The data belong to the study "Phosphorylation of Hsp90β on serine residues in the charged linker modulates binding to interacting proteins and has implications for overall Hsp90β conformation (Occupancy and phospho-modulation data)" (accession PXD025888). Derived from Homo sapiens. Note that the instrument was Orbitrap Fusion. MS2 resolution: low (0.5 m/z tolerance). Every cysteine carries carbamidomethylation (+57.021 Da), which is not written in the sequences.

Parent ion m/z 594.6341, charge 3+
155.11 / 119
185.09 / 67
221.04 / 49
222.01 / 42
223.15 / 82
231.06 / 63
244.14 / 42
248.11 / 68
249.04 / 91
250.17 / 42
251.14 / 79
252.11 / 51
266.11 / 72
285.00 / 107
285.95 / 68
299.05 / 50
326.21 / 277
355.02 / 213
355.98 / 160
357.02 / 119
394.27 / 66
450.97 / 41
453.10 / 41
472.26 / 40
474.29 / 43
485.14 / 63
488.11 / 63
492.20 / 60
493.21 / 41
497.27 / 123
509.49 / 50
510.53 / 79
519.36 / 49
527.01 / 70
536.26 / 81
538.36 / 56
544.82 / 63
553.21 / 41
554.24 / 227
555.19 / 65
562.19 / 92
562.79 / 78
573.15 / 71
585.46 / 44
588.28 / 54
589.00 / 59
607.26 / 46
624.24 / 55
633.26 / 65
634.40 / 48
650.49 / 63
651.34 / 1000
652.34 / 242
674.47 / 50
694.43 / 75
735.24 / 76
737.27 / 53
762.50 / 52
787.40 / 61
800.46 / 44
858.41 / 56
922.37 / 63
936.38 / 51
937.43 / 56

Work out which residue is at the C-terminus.
R (arginine).

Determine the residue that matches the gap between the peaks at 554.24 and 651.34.
The two peaks differ by 97.10; this matches proline (P), residue mass 97.05.

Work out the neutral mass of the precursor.
Computed: 1780.880 Da. Method: (m/z − 1.00728) × 3.

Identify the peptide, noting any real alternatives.
#1 EEK(+8.01)DQDELK(+8.01)PGPTNR(+10.01) - 0.99

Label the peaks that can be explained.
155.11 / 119 [?]
185.09 / 67 [y1]
221.04 / 49 [?]
222.01 / 42 [?]
223.15 / 82 [?]
231.06 / 63 [a2]
244.14 / 42 [?]
248.11 / 68 [?]
249.04 / 91 [y4^2]
250.17 / 42 [?]
251.14 / 79 [?]
252.11 / 51 [?]
266.11 / 72 [?]
285.00 / 107 [?]
285.95 / 68 [?]
299.05 / 50 [?]
326.21 / 277 [y6^2]
355.02 / 213 [?]
355.98 / 160 [?]
357.02 / 119 [?]
394.27 / 66 [y7^2]
450.97 / 41 [?]
453.10 / 41 [?]
472.26 / 40 [?]
474.29 / 43 [?]
485.14 / 63 [?]
488.11 / 63 [?]
492.20 / 60 [b4-H2O]
493.21 / 41 [?]
497.27 / 123 [y4]
509.49 / 50 [?]
510.53 / 79 [?]
519.36 / 49 [?]
527.01 / 70 [?]
536.26 / 81 [y5-H2O]
538.36 / 56 [?]
544.82 / 63 [?]
553.21 / 41 [?]
554.24 / 227 [y5]
555.19 / 65 [y5 isotope]
562.19 / 92 [?]
562.79 / 78 [?]
573.15 / 71 [?]
585.46 / 44 [?]
588.28 / 54 [?]
589.00 / 59 [?]
607.26 / 46 [?]
624.24 / 55 [?]
633.26 / 65 [?]
634.40 / 48 [?]
650.49 / 63 [?]
651.34 / 1000 [y6]
652.34 / 242 [y6 isotope]
674.47 / 50 [?]
694.43 / 75 [y12^2]
735.24 / 76 [?]
737.27 / 53 [?]
762.50 / 52 [y13^2]
787.40 / 61 [y7]
800.46 / 44 [?]
858.41 / 56 [?]
922.37 / 63 [?]
936.38 / 51 [?]
937.43 / 56 [?]

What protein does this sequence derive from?
Scaffold attachment factor B2 (SAFB2, Q14151), residues 543 to 557.

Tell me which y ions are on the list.
y1, y4, y5, y6, y7, y12 and y13.